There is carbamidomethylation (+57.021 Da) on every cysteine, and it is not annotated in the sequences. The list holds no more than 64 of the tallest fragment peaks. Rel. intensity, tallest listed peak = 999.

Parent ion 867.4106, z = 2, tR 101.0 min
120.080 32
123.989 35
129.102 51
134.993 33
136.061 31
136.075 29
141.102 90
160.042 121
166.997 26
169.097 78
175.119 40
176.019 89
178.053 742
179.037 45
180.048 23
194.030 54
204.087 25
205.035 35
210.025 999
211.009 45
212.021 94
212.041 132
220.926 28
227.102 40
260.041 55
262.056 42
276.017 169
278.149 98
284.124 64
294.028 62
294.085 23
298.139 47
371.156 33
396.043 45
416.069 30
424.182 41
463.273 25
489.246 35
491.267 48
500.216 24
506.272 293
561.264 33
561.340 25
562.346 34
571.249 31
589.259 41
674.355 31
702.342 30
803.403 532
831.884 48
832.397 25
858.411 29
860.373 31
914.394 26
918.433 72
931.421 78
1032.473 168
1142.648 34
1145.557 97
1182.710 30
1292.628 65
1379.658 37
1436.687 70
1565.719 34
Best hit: APEGSFINDPAEPSFR [99%]
Chemical formula: C77H112N20O26
Calculated monoisotopic mass: 1732.8057 Da
Precursor mass error: +0.6 ppm
Cleavages seen: 11 of 15
Source protein: NF-kappa-B-activating protein (Nkap, Q9VB74)
Organism: Drosophila melanogaster
Precursor neutral mass: 1732.807 Da
Order not shown by the fragments: P10-E12, P13-F15
Fragment matches:
m/z 120.080: immonium F
m/z 141.102: a2
m/z 169.097: b2
m/z 175.119: y1
m/z 284.124: internal PEG
m/z 298.139: b3
m/z 371.156: internal PEGS
m/z 424.182: b5-H2O
m/z 489.246: y4-NH3
m/z 506.272: y4
m/z 561.264: a6
m/z 571.249: b6-H2O
m/z 589.259: b6
m/z 674.355: a7
m/z 702.342: b7
m/z 803.403: y7
m/z 831.884: y15^2+
m/z 858.411: precursor-H2O^2+
m/z 914.394: b9-NH3
m/z 918.433: y8
m/z 931.421: b9
m/z 1032.473: y9
m/z 1145.557: y10
m/z 1292.628: y11
m/z 1379.658: y12
m/z 1436.687: y13
m/z 1565.719: y14

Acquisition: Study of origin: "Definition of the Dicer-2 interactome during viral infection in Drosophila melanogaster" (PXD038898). Sample species: Drosophila melanogaster. Whole flies lysed, anti-GFP immunoprecipitation (uMACS), methanol/ammonium acetate precipitation, reduction-alkylation, trypsin digestion; nanoLC C18 reversed-phase, Q Exactive Plus, positive mode DDA, HCD; spectral counting. Experimental condition: material: whole adult flies; extract: anti-GFP immunoprecipitate. Protease used: trypsin.